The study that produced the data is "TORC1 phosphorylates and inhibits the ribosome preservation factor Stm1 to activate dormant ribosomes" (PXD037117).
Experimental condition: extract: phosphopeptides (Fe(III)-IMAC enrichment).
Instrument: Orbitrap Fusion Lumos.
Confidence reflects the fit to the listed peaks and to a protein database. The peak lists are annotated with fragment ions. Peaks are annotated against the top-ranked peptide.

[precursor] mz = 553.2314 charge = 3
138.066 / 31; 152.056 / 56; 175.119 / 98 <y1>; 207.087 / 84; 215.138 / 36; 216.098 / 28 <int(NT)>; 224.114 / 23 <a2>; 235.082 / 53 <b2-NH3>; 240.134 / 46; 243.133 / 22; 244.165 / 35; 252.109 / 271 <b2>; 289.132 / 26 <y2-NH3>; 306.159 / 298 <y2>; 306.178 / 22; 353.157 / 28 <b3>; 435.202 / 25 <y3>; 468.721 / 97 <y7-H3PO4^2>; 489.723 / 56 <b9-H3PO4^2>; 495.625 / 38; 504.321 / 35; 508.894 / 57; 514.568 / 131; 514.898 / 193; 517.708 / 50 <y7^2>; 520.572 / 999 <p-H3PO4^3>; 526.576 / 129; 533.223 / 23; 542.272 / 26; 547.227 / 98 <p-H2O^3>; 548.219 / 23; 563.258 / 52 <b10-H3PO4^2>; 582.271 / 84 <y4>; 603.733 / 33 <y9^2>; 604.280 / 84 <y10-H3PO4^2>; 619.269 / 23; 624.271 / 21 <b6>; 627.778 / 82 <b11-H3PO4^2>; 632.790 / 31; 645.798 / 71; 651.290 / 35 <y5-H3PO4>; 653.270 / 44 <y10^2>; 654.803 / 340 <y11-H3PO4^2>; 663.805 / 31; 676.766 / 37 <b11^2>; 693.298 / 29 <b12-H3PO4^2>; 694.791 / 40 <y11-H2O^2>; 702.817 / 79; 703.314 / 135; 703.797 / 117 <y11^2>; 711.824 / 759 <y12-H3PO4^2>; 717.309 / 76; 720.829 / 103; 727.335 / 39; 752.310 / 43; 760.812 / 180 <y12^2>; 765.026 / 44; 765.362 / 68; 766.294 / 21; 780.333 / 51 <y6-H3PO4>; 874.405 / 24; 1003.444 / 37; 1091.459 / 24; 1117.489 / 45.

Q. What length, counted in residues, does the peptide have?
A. It has 13 residues.

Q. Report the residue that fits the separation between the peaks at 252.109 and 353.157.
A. Peak-to-peak difference 101.048; matches threonine (T), residue mass 101.048.

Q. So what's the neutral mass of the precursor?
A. M = (m/z − 1.00728) × 3 = 1656.672 Da.

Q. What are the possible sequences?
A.
1) HNTVGDRES(+79.97)FEMR (confident)

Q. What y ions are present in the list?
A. y1, y2, y3, y4, y7, y9, y10, y11 and y12.

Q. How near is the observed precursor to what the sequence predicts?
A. m/z (calc) = 553.2311; error = +0.5 ppm.